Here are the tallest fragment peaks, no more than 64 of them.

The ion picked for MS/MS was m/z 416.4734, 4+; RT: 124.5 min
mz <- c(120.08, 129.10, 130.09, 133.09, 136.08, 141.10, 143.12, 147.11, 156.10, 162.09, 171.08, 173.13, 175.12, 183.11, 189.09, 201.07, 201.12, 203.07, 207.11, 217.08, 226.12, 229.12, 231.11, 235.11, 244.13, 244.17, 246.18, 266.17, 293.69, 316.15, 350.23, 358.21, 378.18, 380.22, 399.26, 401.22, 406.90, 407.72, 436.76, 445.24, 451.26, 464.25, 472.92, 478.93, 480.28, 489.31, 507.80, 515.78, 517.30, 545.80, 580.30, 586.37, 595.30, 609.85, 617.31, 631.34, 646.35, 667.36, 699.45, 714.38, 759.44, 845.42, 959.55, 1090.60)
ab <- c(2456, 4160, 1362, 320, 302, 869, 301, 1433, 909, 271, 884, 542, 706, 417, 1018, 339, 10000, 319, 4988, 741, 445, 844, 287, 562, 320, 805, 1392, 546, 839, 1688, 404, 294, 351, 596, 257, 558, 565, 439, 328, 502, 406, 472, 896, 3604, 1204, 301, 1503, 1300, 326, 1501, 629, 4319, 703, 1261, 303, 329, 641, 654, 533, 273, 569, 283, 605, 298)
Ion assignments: 147.11 [y1 +K], 246.18 [y2 +V], 266.17 [y4²⁺ +RE], 646.35 [y5 +D], 759.44 [y6 +L], 380.22 [y6²⁺], 436.76 [y7²⁺ +L], 959.55 [y8 +S], 480.28 [y8²⁺], 1090.60 [y9 +M], 545.80 [y9²⁺], 609.85 [y10²⁺ +K], 406.90 [y10³⁺], 667.36 [y11²⁺ +D], 445.24 [y11³⁺], 478.93 [y12³⁺ +T], 229.12 [b2 +DI], 129.10 [y1-H2O], 130.09 [y1-NH3], 201.12 [a2], 189.09 [int(TD-CO)], 217.08 [int(TD)], 244.13 [int(DK)]
Top hit: DITDKMSLLDREVK 0.99
Modified residues: none
Chemical formula: C70H123N19O25S
Calculated mass: 1661.8658 Da
Matched intensity: 51%
Cleavages seen: 11 of 13
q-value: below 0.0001

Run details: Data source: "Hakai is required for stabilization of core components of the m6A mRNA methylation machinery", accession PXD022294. This sample is of Drosophila melanogaster origin. Experimental condition: strain: S2R+; material: cells; genotype: control knockdown (lacZ dsRNA). Proteins were digested with trypsin. Instrument used: Q Exactive Plus. Fragmentation used: HCD.